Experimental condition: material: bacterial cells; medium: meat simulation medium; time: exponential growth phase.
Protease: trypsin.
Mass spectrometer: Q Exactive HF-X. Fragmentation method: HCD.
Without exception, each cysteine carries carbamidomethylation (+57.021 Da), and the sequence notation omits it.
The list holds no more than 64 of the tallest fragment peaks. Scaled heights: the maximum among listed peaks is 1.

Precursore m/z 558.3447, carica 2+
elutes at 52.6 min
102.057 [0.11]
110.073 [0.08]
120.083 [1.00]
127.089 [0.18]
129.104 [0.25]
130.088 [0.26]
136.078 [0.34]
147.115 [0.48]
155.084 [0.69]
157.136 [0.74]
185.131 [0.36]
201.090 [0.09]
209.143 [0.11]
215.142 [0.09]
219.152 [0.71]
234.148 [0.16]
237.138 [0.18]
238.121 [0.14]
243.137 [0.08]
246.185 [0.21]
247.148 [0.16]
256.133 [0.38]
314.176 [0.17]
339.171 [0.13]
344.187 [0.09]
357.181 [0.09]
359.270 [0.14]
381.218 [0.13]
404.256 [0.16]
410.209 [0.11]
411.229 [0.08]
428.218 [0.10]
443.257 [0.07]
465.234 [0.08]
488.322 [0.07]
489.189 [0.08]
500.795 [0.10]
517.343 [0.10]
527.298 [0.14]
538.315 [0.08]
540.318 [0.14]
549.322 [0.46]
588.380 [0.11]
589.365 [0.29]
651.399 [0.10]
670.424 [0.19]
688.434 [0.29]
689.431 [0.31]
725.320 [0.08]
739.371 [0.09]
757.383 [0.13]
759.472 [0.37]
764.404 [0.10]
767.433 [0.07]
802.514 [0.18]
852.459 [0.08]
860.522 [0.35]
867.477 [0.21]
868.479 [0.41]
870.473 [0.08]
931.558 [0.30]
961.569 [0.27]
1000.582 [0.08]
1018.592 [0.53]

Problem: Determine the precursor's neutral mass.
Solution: 1114.675 Da, calculated as (m/z − 1.00728) × 2.

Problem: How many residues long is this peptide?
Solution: The peptide has 11 residues.

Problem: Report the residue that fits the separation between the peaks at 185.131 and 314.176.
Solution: Gap: 129.045 | Match: glutamate (E) | Residue mass: 129.043

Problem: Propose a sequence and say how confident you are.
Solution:
1. AIELTALGLSK - 99%

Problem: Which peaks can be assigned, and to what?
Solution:
102.057	Imm-E
129.104	y_1-18
130.088	y_1-17
147.115	y_1
157.136	a_2
185.131	b_2
234.148	y_2
314.176	b_3
344.187	int. ELT
404.256	y_4
517.343	y_5
588.380	y_6
689.431	y_7
802.514	y_8
931.558	y_9

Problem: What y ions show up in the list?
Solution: y1, y2, y4, y5, y6, y7, y8 and y9.